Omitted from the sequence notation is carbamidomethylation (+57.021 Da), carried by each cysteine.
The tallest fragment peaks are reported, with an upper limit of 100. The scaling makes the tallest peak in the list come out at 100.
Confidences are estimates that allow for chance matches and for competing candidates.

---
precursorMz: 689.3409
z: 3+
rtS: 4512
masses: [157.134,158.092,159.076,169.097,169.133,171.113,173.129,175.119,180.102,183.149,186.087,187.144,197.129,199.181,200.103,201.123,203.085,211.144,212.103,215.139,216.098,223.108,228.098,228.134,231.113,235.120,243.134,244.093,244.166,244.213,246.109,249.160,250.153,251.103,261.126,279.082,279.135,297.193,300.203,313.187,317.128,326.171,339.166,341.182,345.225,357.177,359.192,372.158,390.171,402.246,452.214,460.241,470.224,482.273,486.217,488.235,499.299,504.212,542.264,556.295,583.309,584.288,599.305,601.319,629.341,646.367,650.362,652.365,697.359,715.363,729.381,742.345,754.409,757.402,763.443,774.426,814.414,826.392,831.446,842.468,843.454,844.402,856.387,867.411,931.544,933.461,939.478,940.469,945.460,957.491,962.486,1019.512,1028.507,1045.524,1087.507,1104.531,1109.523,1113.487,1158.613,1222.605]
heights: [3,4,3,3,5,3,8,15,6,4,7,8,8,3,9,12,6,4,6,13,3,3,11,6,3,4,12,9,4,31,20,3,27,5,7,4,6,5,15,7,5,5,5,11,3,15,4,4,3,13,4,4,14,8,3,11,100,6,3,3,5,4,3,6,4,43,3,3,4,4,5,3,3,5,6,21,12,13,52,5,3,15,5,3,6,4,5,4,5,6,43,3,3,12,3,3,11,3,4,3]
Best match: SGTLEINELM[+15.9949]MGQFPGGIR
Confidence in the match: confident
Not ruled out: -
Modified residues: oxidation on M10
Elemental formula: C88H144N24O29S2
Calculated mass: 2064.9972 Da
Precursor error: +1.8 ppm
Explained intensity: 74%
Species: Entamoeba histolytica
Observed mass: 2065.001 Da
Ions assigned:
ion	m/z
y(1)	175.119
y(3)	345.225
y(4)	402.246
y(5)	499.299
y(5)^2	250.153
y(6)	646.367
y(7)	774.426
y(8)	831.446
y(9)	962.486
y(10)	1109.523
y(11)	1222.605
b(3)	246.109
b(4)	359.192
b(5)	488.235
b(6)	601.319
b(7)	715.363
b(8)	844.402
b(9)	957.491
b(10)	1104.531
y(1)-NH3	158.092
y(5)-NH3	482.273
y(6)-NH3	629.341
y(7)-NH3	757.402
y(8)-NH3	814.414
y(9)-NH3	945.460
y(10)-CH4SO	1045.524
y(11)-CH4SO	1158.613
b(3)-H2O	228.098
b(4)-H2O	341.182
b(5)-H2O	470.224
b(6)-H2O	583.309
b(8)-H2O	826.392
b(9)-H2O	939.478
b(9)-NH3	940.469
b(10)-NH3	1087.507
a(5)	460.241
int(GT)	159.076
int(GI)	171.113
int(GQ)	186.087
int(TL-CO)	187.144
int(TL-H2O)	197.129
int(PGG)	212.103
int(TL)	215.139
int(NE-CO)	216.098
int(IN)	228.134
int(LE)	243.134
int(NE)	244.093
int(LM[+15.9949])	261.126
int(M[+15.9949]M)	279.082
int(MGQ)	317.128
int(EIN-H2O)	339.166
int(EIN)	357.177
int(ELM[+15.9949]-H2O)	372.158
int(ELM[+15.9949])	390.171
int(EINE)	486.217
int(NELM[+15.9949])	504.212

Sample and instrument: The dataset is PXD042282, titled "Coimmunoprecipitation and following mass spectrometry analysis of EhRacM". Source organism: Entamoeba histolytica HM-1:IMSS. The sample: strain: HM-1:IMSS; material: trophozoites; genotype: empty vector (pEhEx-HA mock); treatment: DSP crosslinking; medium: BIS medium; extract: anti-HA co-immunoprecipitation eluate. The protease used was trypsin. MS instrument: Orbitrap Fusion Lumos.